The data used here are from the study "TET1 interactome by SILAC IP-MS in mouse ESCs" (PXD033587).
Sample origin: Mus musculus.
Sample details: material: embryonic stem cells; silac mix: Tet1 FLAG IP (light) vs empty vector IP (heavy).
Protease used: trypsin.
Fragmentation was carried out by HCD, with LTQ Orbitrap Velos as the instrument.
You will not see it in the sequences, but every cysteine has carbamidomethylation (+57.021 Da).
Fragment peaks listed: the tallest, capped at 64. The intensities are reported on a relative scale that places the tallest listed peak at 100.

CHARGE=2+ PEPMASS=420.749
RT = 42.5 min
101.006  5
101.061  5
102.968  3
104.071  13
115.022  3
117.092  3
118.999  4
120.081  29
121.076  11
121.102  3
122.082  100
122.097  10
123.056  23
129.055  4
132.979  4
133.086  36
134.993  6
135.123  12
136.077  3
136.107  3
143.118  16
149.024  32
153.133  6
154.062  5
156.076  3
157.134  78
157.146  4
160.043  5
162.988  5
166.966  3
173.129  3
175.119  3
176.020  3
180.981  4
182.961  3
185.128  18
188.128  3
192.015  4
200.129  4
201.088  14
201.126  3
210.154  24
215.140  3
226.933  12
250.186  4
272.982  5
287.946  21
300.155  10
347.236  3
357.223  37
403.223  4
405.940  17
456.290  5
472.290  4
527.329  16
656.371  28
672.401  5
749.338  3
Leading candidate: ALEAVFGK[Label:13C(6)] - confident, 99%
PTMs: a heavy SILAC label on K8
Chemical formula: C33[13C]6H63N9O11
Calculated monoisotopic mass: 839.4848 Da
Cleavages seen: 6 of 7
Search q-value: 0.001
Order not fixed by the main ion series: A1-L2
Matched peaks: 120.081 (imm(F)), 135.123 (y1-H2O), 136.107 (y1-NH3), 153.133 (y1), 157.134 (a2), 185.128 (b2), 210.154 (y2), 300.155 (internal EAV), 357.223 (y3), 456.290 (y4), 527.329 (y5), 656.371 (y6)